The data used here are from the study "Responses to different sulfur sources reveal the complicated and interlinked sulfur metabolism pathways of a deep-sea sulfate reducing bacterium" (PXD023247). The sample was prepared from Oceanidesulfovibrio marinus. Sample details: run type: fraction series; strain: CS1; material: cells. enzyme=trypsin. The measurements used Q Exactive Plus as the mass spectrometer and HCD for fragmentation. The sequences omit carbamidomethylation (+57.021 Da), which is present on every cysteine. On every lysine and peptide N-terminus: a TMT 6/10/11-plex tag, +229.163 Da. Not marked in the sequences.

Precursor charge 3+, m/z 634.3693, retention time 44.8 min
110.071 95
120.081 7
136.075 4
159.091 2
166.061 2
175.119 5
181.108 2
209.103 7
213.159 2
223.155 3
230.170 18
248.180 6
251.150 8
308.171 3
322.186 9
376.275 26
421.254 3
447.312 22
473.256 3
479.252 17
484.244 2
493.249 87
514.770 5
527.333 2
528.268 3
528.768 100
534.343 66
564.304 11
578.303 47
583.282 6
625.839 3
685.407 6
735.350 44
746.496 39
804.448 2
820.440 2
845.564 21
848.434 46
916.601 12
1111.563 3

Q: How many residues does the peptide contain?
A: The peptide is 13 residues long.

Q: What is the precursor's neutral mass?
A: A neutral mass of 1900.086 Da follows from (m/z − 1.00728) × 3.

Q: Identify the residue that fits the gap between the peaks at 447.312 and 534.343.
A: A gap of 87.031 fits serine (S), residue mass 87.032.

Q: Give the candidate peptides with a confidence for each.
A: NEFDLHAVLVSAK
Estimated probability: 99%

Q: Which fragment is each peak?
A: 110.071 imm. H; 120.081 imm. F; 181.108 int(HA-CO); 209.103 int(HA); 213.159 int(VL); 223.155 int(LH-CO); 230.170 intact tag; 251.150 int(LH); 308.171 int(HAV); 322.186 int(LHA); 376.275 y(1); 421.254 int(LHAV); 447.312 y(2); 473.256 b(2); 484.244 b(6)-H2O++; 493.249 b(6)++; 527.333 y(8)++; 528.768 b(7)++; 534.343 y(3); 578.303 b(8)++; 625.839 b(9)-H2O++; 735.350 b(4); 746.496 y(5); 820.440 a(5); 845.564 y(6); 848.434 b(5); 916.601 y(7)

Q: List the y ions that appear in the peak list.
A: y1, y2, y3, y5, y6, y7 and y8.

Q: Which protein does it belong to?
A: HAMP domain-containing protein (E8L03_09070, A0ABX6NH38), residues 464 to 476 (shared; other genes: 1).

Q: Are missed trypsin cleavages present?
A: No missed sites.

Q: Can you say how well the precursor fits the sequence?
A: Calculated m/z 634.3681 implies an error of +1.9 ppm.